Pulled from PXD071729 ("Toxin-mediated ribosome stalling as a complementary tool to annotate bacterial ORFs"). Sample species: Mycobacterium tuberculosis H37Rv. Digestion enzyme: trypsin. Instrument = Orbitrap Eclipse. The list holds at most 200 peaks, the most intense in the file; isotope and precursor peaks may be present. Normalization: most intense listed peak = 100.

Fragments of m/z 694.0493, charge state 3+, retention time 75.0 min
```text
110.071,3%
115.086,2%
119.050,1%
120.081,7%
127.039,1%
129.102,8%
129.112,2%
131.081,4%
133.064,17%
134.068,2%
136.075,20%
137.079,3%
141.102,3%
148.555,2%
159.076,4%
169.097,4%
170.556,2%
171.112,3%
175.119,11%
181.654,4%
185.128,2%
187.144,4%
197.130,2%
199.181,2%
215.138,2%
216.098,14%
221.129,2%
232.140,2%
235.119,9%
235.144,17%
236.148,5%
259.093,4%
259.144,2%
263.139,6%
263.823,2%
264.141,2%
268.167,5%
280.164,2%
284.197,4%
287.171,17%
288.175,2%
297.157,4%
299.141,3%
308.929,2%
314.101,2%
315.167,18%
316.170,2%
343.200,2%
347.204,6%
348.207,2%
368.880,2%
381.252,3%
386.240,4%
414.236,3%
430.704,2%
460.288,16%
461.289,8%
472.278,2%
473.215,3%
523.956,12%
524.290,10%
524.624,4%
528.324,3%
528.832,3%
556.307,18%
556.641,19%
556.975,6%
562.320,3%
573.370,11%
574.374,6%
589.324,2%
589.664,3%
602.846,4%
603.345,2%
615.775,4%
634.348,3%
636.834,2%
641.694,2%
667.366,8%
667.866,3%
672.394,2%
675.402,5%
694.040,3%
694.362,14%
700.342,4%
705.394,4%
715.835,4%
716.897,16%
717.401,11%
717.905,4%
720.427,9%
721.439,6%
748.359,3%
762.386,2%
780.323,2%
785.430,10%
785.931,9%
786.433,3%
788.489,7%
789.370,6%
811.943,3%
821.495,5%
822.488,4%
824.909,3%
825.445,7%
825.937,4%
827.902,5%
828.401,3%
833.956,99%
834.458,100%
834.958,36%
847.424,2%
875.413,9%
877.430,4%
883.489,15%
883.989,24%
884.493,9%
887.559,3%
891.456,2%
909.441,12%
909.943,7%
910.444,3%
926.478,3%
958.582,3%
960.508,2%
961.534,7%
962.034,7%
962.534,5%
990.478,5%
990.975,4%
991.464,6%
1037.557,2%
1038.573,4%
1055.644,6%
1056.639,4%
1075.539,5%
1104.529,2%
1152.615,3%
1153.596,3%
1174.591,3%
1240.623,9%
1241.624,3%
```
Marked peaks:
- y1, 175.119
- y10²⁺, 602.846
- y11²⁺, 667.366
- y12²⁺, 716.897
- y13²⁺, 785.430
- y14²⁺, 833.956
- y15²⁺, 883.489
- y17²⁺, 961.534
- b2, 159.076
- b3, 216.098
- b4, 315.167
- b5, 414.236
- y14-NH3²⁺, 825.445
- b4-H2O, 297.157
- a2, 131.081
- a4, 287.171
- a5, 386.240
- imm H, 110.071
- imm Y, 136.075
- imm Y iso1, 137.079
- a4 iso1, 288.175
- b4 iso1, 316.170
- y10²⁺ iso1, 603.345
- y11²⁺ iso1, 667.866
- y12²⁺ iso1, 717.401
- y12²⁺ iso2, 717.905
- y13²⁺ iso1, 785.931
- y13²⁺ iso2, 786.433
- y14²⁺ iso1, 834.458
- y14²⁺ iso2, 834.958
- y15²⁺ iso1, 883.989
- y15²⁺ iso2, 884.493
- y17²⁺ iso1, 962.034
- y17²⁺ iso2, 962.534
Likeliest peptide: SAGVVPHVENLTRPTYALR
Estimated confidence: confident
Not ruled out: none
Chemical formula: C92H150N28O27
Calculated monoisotopic mass: 2079.1225 Da
Mass error: +1.7 ppm
Cleavages seen: 9 of 18
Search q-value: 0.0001
Stretches of unproven order: S1-A2, N10-L18
Further peaks fit a co-eluting peptide: DSEPAVILTTAAAK, 2+, precursor 693.88. Ions: y6 562.320, y7 675.402, y8 788.489, y9 887.559, b9 926.478, y11 1055.644